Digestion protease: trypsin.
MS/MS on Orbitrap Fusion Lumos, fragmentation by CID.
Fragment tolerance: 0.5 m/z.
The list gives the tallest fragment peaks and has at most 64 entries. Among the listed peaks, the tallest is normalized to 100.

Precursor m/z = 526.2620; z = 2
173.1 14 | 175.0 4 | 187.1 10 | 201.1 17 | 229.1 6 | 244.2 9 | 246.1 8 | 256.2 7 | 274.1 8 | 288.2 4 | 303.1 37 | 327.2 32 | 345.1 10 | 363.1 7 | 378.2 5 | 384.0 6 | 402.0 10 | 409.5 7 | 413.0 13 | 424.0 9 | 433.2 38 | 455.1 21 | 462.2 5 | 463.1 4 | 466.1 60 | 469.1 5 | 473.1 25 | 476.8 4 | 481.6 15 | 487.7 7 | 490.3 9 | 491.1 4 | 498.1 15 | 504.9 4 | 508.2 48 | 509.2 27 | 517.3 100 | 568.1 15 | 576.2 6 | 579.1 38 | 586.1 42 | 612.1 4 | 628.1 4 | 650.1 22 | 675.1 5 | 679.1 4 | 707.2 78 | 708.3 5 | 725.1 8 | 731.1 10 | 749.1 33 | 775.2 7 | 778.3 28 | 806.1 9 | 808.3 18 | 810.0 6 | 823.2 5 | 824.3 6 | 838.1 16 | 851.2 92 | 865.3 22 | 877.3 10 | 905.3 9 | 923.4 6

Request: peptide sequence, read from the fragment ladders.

The precursor is at m/z 526.2620, its charge is 2+, and its neutral mass is 1050.509 Da.

y ladder, starting at 19.018 for water plus a proton, read from the C-terminus:
y1 175.0: +156.0 = R
y2 246.1: +71.1 = A
y3 303.1: +57.0 = G
y4 466.1: +163.0 = Y
y5 579.1: +113.0 = L/I
y6 650.1: +71.0 = A
y7 707.2: +57.1 = G
y8 778.3: +71.1 = A
y9 865.3: +87.0 = S
From the last y ion to the whole peptide (MH+): 186.2 = a gap that fits W, or A + D, or E + G, or S + V (order open)

Reading the b ions from the N-terminus, with a proton (1.007) as the start:
b(n) 187.1: +186.1 = a gap that fits W, or A + D, or E + G, or S + V (order open)
b(n) 274.1: +87.0 = S
b(n) 345.1: +71.0 = A
b(n) 402.0: +56.9 = G
b(n) 473.1: +71.1 = A
b(n) 586.1: +113.0 = L/I
b(n) 749.1: +163.0 = Y
b(n) 806.1: +57.0 = G
b(n) 877.3: +71.2 = A
From: last b ion; to: whole peptide (MH+ - H2O); difference: 156.2 = R

Reading, N- to C-terminus: <gap 186.1>SAGALYGAR (unresolved stretches are given as masses). L stands for leucine or isoleucine, which have the same mass.

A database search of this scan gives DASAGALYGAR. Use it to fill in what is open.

DA weighs 186.064, for the gap of 186.1.
Total: 1050.509 Da calculated, 1050.509 Da from the precursor.

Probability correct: 99%
Peak labels: y1 +R (175.0); y2 +A (246.1); y3 +G (303.1); y4 +Y (466.1); y5 +L (579.1); y6 +A (650.1); y7 +G (707.2); y8 +A (778.3); y9 +S (865.3); y9 2+ (433.2); b2 +DA (187.1); b3 +S (274.1); b4 +A (345.1); b5 +G (402.0); b6 +A (473.1); b7 +L (586.1); b8 +Y (749.1); b9 +G (806.1); b10 +A (877.3); y2-NH3 (229.1); b5-H2O (384.0); b6-H2O (455.1); b7-H2O (568.1); b8-H2O (731.1); precursor-H2O 2+ (517.3); y7 M+1 (708.3)